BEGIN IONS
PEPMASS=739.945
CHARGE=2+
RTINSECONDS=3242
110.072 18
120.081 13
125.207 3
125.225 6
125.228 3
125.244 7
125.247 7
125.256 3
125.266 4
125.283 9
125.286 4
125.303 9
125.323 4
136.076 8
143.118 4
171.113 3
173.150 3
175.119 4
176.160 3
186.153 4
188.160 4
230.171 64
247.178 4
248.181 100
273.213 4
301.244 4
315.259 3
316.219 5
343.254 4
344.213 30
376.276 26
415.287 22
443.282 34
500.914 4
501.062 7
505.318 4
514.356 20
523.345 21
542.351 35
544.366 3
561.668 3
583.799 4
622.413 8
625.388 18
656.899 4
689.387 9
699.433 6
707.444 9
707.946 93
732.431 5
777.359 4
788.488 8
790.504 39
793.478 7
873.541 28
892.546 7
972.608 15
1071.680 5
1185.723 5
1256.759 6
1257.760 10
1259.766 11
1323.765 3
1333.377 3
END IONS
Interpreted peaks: y1+ (376.276) | y2+ (523.345) | y3+ (622.413) | y5+ (790.504) | b1+ (344.213) | b2+ (443.282) | b3+ (542.351) | b4+ (689.387) | y6-CH4SO+ (873.541) | y7-CH4SO+ (972.608) | y8-CH4SO+ (1071.680) | b4-CH4SO+ (625.388) | b6-CH4SO+ (793.478) | b7-CH4SO+ (892.546) | a1+ (316.219) | a2+ (415.287) | a3+ (514.356) | prec-CH4SO++ (707.946) | F immonium (120.081) | tag ion (230.171)
Proposed peptide: (tmt)-NVVM(ox)PAVFK(tmt) (prob. 0.99)
Monoisotopic mass: 1477.8733 Da
Share of listed intensity explained: 60%
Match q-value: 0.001
From protein: Ribosomal protein L4 (RPL4, A0A8C4Z9R6)
Taxon: Gadus morhua
Neutral mass: 1477.875 Da

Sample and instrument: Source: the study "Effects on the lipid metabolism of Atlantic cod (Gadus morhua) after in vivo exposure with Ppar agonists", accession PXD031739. The material is from Gadus morhua. Proteolysis: trypsin. Instrument used: Q Exactive. Fragmentation used: HCD.